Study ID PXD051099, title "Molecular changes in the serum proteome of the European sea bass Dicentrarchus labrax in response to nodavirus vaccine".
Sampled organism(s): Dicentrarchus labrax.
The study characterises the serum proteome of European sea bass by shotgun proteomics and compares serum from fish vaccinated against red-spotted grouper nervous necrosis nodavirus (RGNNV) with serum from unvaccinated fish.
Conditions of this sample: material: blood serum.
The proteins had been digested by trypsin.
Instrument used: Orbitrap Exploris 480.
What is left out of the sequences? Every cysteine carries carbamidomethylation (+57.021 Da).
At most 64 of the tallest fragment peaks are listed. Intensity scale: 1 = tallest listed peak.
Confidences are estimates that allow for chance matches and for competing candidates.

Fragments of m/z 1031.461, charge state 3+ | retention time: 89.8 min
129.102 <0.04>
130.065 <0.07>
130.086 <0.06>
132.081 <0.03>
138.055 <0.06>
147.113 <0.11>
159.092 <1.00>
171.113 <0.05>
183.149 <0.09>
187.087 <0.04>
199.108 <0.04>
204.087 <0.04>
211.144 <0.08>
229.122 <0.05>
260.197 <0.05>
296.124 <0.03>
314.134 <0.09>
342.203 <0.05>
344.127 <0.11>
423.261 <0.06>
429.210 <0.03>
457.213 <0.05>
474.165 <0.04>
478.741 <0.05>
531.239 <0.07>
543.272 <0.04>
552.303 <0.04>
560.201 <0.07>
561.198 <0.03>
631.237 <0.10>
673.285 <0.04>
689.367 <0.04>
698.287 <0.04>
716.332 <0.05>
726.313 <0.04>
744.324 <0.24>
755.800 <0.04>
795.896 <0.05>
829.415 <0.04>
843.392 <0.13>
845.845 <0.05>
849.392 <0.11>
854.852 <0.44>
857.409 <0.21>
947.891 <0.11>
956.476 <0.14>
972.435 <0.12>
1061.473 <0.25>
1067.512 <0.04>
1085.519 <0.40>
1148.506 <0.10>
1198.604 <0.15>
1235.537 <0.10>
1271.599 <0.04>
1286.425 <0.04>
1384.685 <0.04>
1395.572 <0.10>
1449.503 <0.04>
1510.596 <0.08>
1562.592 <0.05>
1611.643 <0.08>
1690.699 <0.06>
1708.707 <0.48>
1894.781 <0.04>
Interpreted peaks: W immonium = 159.092 | y14 = 1708.707 | y14++ = 854.852 | b10 = 1085.519 | y8 = 1061.473 | b7 = 744.324 | b8 = 857.409 | b11 = 1198.604 | b9 = 956.476 | y1 = 147.113 | y15++ = 947.891 | PMD internal = 344.127 | y6 = 849.392 | PMDSEA internal = 631.237 | y9 = 1148.506 | y11 = 1395.572 | y10 = 1235.537 | a2 = 183.149 | PTD internal = 314.134 | y13 = 1611.643 | b2 = 211.144 | y12 = 1510.596 | y8++ = 531.239 | PMDSE internal = 560.201 | y14-H2O = 1690.699 | y3 = 423.261 | y1-NH3 = 130.086 | LVE internal = 342.203 | y2 = 260.197 | y14-H2O++ = 845.845 | a7 = 716.332 | b4 = 457.213 | PT-CO internal = 171.113 | b7-H2O = 726.313 | y1-H2O = 129.102 | a8 = 829.415 | b10-H2O = 1067.512 | y15 = 1894.781 | y11++ = 698.287 | y4 = 552.303 | b12 = 1384.685 | b6 = 673.285 | y12++ = 755.800 | PT internal = 199.108 | y5 = 689.367 | PTDC internal = 474.165 | PTDCS internal = 561.198 | PTD-H2O internal = 296.124 | ELW internal = 429.210
Top candidate: LPMDSEALVELWPTDCSSPDCHEYIK (high, 95%)
Calculated mass: 3091.3613 Da | Matched intensity: 87% | Bonds covered: 21 of 25 | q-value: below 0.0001 | Observed mass: 3091.361 Da | Order not fixed by the main ion series: L1-P2, M3-D4, S5-E6, P19-D20